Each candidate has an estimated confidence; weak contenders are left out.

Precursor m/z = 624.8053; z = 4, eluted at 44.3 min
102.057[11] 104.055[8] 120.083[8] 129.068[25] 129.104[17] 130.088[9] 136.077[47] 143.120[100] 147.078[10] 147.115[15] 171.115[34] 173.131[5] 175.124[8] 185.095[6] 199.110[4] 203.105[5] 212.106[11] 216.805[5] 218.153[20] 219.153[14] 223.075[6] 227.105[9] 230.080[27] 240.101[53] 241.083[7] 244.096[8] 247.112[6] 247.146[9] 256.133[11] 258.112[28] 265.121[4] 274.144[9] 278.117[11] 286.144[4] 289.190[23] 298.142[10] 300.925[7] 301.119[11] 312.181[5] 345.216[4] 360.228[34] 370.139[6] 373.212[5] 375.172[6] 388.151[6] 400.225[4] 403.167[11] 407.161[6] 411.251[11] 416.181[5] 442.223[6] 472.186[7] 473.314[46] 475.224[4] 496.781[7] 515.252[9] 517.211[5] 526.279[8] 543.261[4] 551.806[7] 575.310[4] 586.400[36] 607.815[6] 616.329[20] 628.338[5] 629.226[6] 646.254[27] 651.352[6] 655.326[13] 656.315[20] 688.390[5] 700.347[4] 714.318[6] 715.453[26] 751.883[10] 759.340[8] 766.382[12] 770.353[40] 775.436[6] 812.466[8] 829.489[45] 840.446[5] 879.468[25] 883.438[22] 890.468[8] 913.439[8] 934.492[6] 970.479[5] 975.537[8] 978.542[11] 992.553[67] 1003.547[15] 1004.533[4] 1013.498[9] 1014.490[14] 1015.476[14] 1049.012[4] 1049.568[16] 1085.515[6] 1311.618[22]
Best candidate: AVDNASIDGDKVPEAMIDEDVHR
Confidence: 99%
Elemental formula: C103H166N30O40S | Theoretical neutral mass: 2495.1598 Da | Mass error: +12.9 ppm | Matched intensity: 28% | Neutral mass: 2495.192 Da
Ion assignments: 102.06 -> imm(E) | 104.06 -> imm(M) | 143.12 -> a2 | 171.12 -> b2 | 175.12 -> y1 | 286.14 -> b3 | 298.14 -> PEA internal | 301.12 -> DNA internal | 312.18 -> y2 | 388.15 -> DNAS internal | 400.23 -> GDKV internal | 411.25 -> y3 | 416.18 -> DGDK internal | 442.22 -> y7²⁺ | 526.28 -> y4 | 543.26 -> y9²⁺ | 655.33 -> y5 | 656.32 -> y11²⁺ | 770.35 -> y6 | 883.44 -> y7 | 913.44 -> y16²⁺ | 1013.50 -> y18²⁺ | 1014.49 -> y8 | 1049.01 -> y19²⁺ | 1085.52 -> y9 | 1311.62 -> y11
Probably co-isolated: EQYNEILAAAK (2+, m/z 625.33): 147.12 -> y1 | 218.15 -> y2 | 258.11 -> b2 | 289.19 -> y3 | 360.23 -> y4 | 473.31 -> y5 | 586.40 -> y6 | 829.49 -> y8 | 992.55 -> y9

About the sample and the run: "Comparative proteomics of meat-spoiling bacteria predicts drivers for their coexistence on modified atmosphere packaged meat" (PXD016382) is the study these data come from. Sample conditions: material: bacterial cells; medium: meat simulation medium; time: exponential growth phase. The sample was digested using trypsin. Fragmentation was carried out by HCD, with Q Exactive HF-X as the instrument.